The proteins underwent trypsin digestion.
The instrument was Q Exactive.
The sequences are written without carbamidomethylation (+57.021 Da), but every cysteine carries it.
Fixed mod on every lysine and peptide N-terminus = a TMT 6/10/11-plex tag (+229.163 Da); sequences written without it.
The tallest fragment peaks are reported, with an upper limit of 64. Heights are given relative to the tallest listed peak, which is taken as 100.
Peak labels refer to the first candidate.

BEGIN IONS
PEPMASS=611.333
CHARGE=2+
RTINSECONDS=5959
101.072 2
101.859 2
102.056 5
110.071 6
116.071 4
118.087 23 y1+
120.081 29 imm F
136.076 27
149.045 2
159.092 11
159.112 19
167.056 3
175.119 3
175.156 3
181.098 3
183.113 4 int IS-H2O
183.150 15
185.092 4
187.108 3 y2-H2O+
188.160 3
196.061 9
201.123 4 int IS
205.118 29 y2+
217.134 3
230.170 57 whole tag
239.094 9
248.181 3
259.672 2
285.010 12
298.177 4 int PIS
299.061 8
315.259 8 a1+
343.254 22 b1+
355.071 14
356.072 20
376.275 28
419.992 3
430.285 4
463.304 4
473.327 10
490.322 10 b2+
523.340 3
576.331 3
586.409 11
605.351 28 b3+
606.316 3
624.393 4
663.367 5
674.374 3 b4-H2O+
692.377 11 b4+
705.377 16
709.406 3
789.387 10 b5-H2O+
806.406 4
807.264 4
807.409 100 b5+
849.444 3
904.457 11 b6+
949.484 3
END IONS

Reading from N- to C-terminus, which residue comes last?
V (valine).

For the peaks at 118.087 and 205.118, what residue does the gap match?
The gap amounts to 87.031; the matching residue is serine (S) at residue mass 87.032.

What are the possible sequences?
#1 LFDSDPISV - almost certain, 99%